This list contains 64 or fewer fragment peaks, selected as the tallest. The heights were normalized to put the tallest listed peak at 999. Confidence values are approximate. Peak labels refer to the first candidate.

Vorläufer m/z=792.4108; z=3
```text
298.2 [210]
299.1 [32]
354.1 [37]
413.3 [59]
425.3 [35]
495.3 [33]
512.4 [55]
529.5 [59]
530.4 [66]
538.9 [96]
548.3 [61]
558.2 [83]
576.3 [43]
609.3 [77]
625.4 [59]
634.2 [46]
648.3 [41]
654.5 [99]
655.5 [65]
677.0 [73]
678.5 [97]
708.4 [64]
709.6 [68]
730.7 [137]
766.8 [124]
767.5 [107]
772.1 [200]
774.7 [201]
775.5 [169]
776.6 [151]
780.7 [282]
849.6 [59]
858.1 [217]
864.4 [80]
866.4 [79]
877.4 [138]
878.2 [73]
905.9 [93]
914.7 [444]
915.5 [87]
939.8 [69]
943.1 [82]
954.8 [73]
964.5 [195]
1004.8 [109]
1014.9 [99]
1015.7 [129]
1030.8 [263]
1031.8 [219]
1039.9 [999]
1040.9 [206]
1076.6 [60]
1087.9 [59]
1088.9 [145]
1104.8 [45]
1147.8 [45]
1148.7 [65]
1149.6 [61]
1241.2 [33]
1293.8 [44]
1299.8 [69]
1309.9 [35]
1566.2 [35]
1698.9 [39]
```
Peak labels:
298.2,y2 +LR(+10)
413.3,y3 +D
678.5,y5 +K(+8)E
1076.6,y9
538.9,y9(2+)
858.1,y14(2+)
914.7,y15(2+) +I
964.5,y16(2+) +V
1014.9,y17(2+) +T
677.0,y17(3+)
548.3,b5
1299.8,b11
1039.9,b18(2+)
1030.8,b18-H2O(2+)
Rank 1: EAFTVIDQNR(+10)DGIIDK(+8)EDLR(+10) (99%)
Modified residues: a heavy SILAC label on R10, a heavy SILAC label on K16 and a heavy SILAC label on R20
Molecular formula: C82[13C]18H163N19[15N]10O36
Calculated mass: 2374.2123 Da
Mass error: -0.7 ppm
Share of listed intensity explained: 40%
Order not fixed by the main ion series: E1-F3, D7-D11, G12-D15, K16-E17, L19-R20

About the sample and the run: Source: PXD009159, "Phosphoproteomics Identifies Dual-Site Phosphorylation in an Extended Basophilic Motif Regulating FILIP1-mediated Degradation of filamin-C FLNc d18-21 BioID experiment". Derived from Mus musculus. The sample: strain: C2; material: myotubes; treatment: electrical pulse stimulation 4 h; time: differentiation day 4; extract: streptavidin pull-down of biotinylated proteins; mixed conditions: BirA* control, BirA*-FLNc d18-21 with biotin, BirA*-FLNc d18-21 without biotin. The proteins underwent trypsin digestion. Spectrometer: LTQ Orbitrap Elite. Fragments were measured at unit resolution, so match them within 0.5 m/z.